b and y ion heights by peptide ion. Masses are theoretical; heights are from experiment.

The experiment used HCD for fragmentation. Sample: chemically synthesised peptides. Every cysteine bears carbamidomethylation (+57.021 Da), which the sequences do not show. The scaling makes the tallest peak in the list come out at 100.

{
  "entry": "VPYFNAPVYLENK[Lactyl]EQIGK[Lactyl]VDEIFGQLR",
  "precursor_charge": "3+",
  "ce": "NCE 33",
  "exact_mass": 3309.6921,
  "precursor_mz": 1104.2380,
  "ions": [[175.119, 100, "y1"], [197.128, 19, "b2"], [288.203, 21, "y2"], [473.283, 30, "y4"], [620.352, 30, "y5"], [692.340, 21, "b6"], [804.409, 32, "b13^2+"], [862.478, 17, "y7"], [888.461, 15, "b8"], [977.505, 28, "y8"], [1051.525, 15, "b9"], [1076.573, 27, "y9"], [1276.690, 13, "y10"], [1333.711, 74, "y11"]]
}

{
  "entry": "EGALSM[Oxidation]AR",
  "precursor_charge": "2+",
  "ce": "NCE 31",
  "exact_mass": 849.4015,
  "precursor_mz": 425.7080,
  "ions": [[175.119, 14, "y1"], [187.071, 11, "b2"], [240.615, 1, "y4^2+"], [246.156, 12, "y2"], [258.108, 11, "b3"], [297.157, 12, "y5^2+"], [332.676, 1, "y6^2+"], [361.187, 2, "y7^2+"], [371.193, 2, "b4"], [393.191, 18, "y3"], [480.223, 100, "y4"], [593.308, 23, "y5"], [605.260, 1, "b6"], [664.345, 7, "y6"], [721.366, 4, "y7"]]
}

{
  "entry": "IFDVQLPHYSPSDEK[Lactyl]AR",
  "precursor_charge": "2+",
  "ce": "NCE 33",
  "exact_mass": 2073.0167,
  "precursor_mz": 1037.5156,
  "ions": [[175.119, 10, "y1"], [261.160, 10, "b2"], [376.187, 32, "b3"], [446.272, 6, "y3"], [475.255, 8, "b4"], [575.315, 21, "y4"], [603.314, 12, "b5"], [679.820, 10, "y11^2+"], [716.398, 8, "b6"], [874.427, 16, "y7"], [961.458, 24, "y8"], [1124.522, 23, "y9"], [1261.581, 10, "y10"], [1358.634, 100, "y11"], [1471.718, 8, "y12"]]
}